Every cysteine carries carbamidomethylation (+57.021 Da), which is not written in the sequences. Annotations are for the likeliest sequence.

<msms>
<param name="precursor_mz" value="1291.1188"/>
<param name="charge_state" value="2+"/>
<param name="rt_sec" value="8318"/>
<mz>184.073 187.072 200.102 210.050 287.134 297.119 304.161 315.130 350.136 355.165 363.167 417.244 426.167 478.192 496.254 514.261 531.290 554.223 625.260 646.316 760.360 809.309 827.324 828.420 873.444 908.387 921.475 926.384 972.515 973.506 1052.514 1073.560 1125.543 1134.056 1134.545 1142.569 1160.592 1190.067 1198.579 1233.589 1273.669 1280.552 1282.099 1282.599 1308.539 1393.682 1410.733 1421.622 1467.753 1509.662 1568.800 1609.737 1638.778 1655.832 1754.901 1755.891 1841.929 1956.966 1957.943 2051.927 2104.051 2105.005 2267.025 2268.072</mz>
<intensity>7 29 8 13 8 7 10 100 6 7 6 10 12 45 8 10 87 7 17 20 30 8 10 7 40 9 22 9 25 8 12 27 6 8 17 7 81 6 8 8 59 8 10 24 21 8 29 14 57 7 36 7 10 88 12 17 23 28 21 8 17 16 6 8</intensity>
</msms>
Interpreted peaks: b2 187.072, int AQ 200.102, a3 287.134, b3-H2O 297.119, y2 304.161, b3 315.130, int FDS 350.136, int AQY 363.167, y3 417.244, int YFD 426.167, b4 478.192, y4-NH3 514.261, y4 531.290, int QYFD 554.223, b5 625.260, y5 646.316, y6 760.360, b7-H2O 809.309, b7 827.324, y15++ 828.420, y7 873.444, b8-H2O 908.387, y17++ 921.475, b8 926.384, y8 972.515, y19++ 1052.514, y9 1073.560, y20-NH3++ 1125.543, y20++ 1134.056, y10-H2O 1142.569, y10 1160.592, y22++ 1233.589, y11 1273.669, a12 1280.552, precursor-H2O++ 1282.099, precursor-NH3++ 1282.599, b12 1308.539, y12-NH3 1393.682, y12 1410.733, b13 1421.622, y13 1467.753, y14 1568.800, b15 1609.737, y15-NH3 1638.778, y15 1655.832, y16 1754.901, y16 isotope 1755.891, y17 1841.929, y18 1956.966, y19 2104.051
Call: DAQYFDSVSTGHLSTVLNDNLER - almost certain, 99%
Modified residues: none
Molecular formula: C110H169N31O41
Matched intensity: 89%
Organism: Caenorhabditis elegans
Observed mass: 2580.223 Da
Order not shown by the fragments: E22-R23

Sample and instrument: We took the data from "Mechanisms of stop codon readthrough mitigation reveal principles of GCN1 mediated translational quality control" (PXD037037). Organisms in this study: Caenorhabditis elegans and Homo sapiens. For digestion, trypsin was used. The peptide ions were fragmented by HCD; the mass spectrometer was Q Exactive HF.